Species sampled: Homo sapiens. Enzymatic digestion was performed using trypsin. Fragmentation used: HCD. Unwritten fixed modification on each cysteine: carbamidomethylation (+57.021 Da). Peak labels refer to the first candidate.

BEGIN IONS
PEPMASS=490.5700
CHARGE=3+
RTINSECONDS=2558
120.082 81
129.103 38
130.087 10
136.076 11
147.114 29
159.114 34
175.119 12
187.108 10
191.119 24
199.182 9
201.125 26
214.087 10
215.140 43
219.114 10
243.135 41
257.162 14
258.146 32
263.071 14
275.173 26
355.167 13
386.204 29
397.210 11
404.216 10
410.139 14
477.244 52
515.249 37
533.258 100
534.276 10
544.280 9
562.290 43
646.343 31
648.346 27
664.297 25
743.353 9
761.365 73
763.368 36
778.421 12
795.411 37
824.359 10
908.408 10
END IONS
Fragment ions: 120.082 [imm F]; 129.103 [y1-H2O]; 130.087 [y1-NH3]; 147.114 [y1]; 191.119 [internal AF-CO]; 215.140 [a2]; 219.114 [internal AF]; 243.135 [b2]; 257.162 [y2-H2O]; 258.146 [y2-NH3]; 263.071 [internal M[+15.9949]D]; 275.173 [y2]; 386.204 [y3-H2O]; 397.210 [b4-H2O]; 404.216 [y3]; 410.139 [internal FM[+15.9949]D]; 515.249 [y4-H2O]; 533.258 [y4]; 544.280 [b5-H2O]; 562.290 [b5]; 646.343 [y5]; 743.353 [y6-H2O]; 761.365 [y6]; 824.359 [b7]; 908.408 [y7]
What it could be:
1) IETAFM[+15.9949]DIEEQK (confidence 0.99)
Mods: oxidation on M6
Formula: C63H100N14O24S
Monoisotopic mass: 1468.6756 Da
Intensity explained: 70%
Taxon: Homo sapiens